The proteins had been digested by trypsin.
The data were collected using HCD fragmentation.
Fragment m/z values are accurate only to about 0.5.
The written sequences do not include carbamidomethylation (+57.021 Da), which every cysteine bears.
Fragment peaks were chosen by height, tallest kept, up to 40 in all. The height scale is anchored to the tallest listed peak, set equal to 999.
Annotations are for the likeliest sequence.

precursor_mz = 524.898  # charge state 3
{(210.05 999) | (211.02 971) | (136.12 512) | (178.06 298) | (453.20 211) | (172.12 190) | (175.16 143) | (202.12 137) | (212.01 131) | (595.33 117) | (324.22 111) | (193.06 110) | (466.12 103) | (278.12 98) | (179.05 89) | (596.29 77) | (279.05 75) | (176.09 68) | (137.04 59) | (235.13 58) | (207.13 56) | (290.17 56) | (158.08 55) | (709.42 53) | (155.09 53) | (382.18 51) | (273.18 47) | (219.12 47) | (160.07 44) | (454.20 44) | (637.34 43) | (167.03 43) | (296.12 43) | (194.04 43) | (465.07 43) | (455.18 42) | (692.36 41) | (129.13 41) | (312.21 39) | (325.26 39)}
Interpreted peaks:
136.12,Imm-Y
453.20,y3
175.16,y1
595.33,y5
235.13,b2
207.13,a2
290.17,y2
158.08,y1-17
709.42,y6
382.18,b3
273.18,y2-17
454.20,y3+i
692.36,y6-17
Candidate sequences:
1. YAM[+15.9949]VYGYNAAYDR [0.99]
Modified residues: oxidation on M3
Molecular formula: C71H97N17O22S
Calculated mass: 1571.6715 Da
Matched intensity: 26%
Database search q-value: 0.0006
Observed mass: 1571.672 Da
Order taken from the database: Y1-A2, V4-Y7